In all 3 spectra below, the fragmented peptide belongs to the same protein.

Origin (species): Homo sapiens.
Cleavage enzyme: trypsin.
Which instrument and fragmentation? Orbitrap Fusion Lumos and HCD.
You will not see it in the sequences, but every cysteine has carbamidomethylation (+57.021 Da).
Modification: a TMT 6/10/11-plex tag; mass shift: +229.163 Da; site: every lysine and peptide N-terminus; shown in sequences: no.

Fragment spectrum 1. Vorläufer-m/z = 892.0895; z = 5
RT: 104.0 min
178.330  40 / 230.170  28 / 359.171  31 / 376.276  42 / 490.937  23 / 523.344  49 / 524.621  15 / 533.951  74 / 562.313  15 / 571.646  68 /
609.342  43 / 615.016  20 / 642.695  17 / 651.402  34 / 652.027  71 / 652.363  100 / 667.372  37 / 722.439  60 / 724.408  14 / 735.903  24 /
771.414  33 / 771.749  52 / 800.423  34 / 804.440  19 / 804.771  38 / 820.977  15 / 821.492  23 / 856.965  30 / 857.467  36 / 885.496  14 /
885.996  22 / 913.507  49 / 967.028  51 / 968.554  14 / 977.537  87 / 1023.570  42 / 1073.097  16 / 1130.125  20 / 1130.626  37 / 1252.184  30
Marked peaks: 230.170 is cleaved tag | 359.171 is int(PFN) | 376.276 is y1 | 490.937 is b9+++ | 523.344 is y2 | 533.951 is b10+++ | 571.646 is b11+++ | 609.342 is b12+++ | 651.402 is y3 | 652.027 is b13+++ | 652.363 is b13+++ isotope | 667.372 is b8++ | 722.439 is y4 | 735.903 is b9++ | 771.414 is b16+++ | 771.749 is b16+++ isotope | 800.423 is b10++ | 804.440 is b17+++ | 804.771 is b17+++ isotope | 820.977 is y10++ | 856.965 is b11++ | 857.467 is b11++ isotope | 885.496 is y11++ | 885.996 is y11++ isotope | 913.507 is b12++ | 967.028 is y12++ | 977.537 is b13++ | 1023.570 is y13++ | 1073.097 is y14++ | 1130.125 is y15++ | 1130.626 is y15++ isotope | 1252.184 is y17++
Top hit: MGVVECAKHELLQPFNVLYEKEGEFVAQFK, 0.99

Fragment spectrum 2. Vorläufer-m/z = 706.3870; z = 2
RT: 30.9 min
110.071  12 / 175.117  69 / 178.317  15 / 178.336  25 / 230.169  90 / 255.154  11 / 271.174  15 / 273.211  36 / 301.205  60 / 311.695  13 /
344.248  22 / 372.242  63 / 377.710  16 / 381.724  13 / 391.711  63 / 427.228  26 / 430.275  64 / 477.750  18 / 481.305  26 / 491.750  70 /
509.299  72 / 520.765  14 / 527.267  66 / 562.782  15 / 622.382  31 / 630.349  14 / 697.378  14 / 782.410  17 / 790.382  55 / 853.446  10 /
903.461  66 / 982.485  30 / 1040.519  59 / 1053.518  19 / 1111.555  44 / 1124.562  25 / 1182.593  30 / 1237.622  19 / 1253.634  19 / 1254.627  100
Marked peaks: 110.071 is imm. H | 175.117 is y1 | 230.169 is cleaved tag | 271.174 is y2-NH3 | 273.211 is a1 | 301.205 is b1 | 344.248 is a2 | 372.242 is b2 | 391.711 is b5++ | 427.228 is b6++ | 430.275 is y4 | 481.305 is a3 | 491.750 is b7++ | 509.299 is b3 | 520.765 is y9++ | 527.267 is b8++ | 562.782 is b9++ | 622.382 is b4 | 630.349 is y6 | 697.378 is precursor-H2O++ | 782.410 is b5 | 790.382 is y7 | 853.446 is b6 | 903.461 is y8 | 982.485 is b7 | 1040.519 is y9 | 1053.518 is b8 | 1111.555 is y10 | 1124.562 is b9
Top hit: AAHLCAEAALR, 0.99

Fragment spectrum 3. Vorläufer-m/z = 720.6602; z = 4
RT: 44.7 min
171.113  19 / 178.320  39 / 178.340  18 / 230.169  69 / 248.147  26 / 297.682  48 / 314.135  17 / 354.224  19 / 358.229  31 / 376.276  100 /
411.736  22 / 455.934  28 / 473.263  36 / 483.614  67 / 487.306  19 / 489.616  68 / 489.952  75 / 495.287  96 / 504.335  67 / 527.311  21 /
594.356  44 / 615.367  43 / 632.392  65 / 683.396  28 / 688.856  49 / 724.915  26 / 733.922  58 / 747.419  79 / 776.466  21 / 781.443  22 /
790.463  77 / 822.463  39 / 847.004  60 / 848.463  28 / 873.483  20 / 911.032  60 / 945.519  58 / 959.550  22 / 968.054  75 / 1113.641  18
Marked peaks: 230.169 is cleaved tag | 248.147 is b2++ | 297.682 is b3++ | 314.135 is int(PTD) | 354.224 is b4++ | 358.229 is b1 | 376.276 is y1 | 411.736 is b5++ | 455.934 is b8+++ | 473.263 is y6++ | 487.306 is y2-NH3 | 489.616 is b9+++ | 489.952 is b9+++ isotope | 495.287 is b2 | 504.335 is y2 | 527.311 is b10+++ | 594.356 is b3 | 615.367 is y3-NH3 | 632.392 is y3 | 683.396 is b8++ | 724.915 is b9-H2O++ | 733.922 is b9++ | 747.419 is y4 | 790.463 is b10++ | 822.463 is b5 | 847.004 is b11++ | 848.463 is y5 | 911.032 is b12++ | 945.519 is y6 | 959.550 is b13-NH3++ | 968.054 is b13++
Top hit: QHVIDGEKTIIQNPTDQQK, 0.99

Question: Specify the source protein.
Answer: Proliferation-associated protein 2G4 (PA2G4, Q9UQ80).

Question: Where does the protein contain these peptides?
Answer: AAHLCAEAALR (145-155), QHVIDGEKTIIQNPTDQQK (192-210), MGVVECAKHELLQPFNVLYEKEGEFVAQFK (291-320).

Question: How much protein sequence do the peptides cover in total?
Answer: 60 out of 394 residues (15%).